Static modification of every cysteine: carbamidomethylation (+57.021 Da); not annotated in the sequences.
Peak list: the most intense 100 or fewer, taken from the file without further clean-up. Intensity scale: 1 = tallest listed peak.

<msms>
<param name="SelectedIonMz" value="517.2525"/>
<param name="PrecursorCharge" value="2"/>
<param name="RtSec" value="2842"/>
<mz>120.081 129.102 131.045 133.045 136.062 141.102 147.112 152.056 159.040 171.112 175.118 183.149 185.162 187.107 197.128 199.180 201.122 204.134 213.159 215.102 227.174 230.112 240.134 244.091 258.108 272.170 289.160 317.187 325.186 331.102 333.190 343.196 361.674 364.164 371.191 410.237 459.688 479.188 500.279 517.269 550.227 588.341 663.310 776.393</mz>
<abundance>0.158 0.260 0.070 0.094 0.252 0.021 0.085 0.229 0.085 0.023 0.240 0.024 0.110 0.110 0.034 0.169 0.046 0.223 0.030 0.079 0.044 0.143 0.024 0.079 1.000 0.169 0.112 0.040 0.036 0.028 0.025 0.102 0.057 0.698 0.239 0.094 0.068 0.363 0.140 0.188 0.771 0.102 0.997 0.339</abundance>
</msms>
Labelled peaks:
mz,ion
147.112,y1 +K
204.134,y2 +G
364.164,y3 +C
479.188,y4 +D
550.227,y5 +A
663.310,y6 +I
776.393,y7 +I
159.040,b1 +[+43.0058]-D
258.108,b2 +V
371.191,b3 +I
129.102,y1-H2O
187.107,y2-NH3
131.045,a1
230.112,a2
343.196,a3
199.180,internal-II-CO
213.159,internal-VI
227.174,internal-II
Shortlist: {"[+43.0058]-DVIIADCGK": 0.90}
PTMs: carbamylation on the N-terminus
Monoisotopic mass: 1032.4910 Da
Error: -0.5 ppm
Intensity explained: 70%
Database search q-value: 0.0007
Source protein: Peptidyl-prolyl cis-trans isomerase B (PPIB, P23284)

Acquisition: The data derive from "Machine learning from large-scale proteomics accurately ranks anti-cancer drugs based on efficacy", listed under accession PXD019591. The sample under study is from Homo sapiens. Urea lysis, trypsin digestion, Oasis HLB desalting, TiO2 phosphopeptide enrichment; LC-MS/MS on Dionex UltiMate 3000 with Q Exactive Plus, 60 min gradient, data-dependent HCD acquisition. The proteins underwent trypsin digestion. Data acquired on Q Exactive Plus.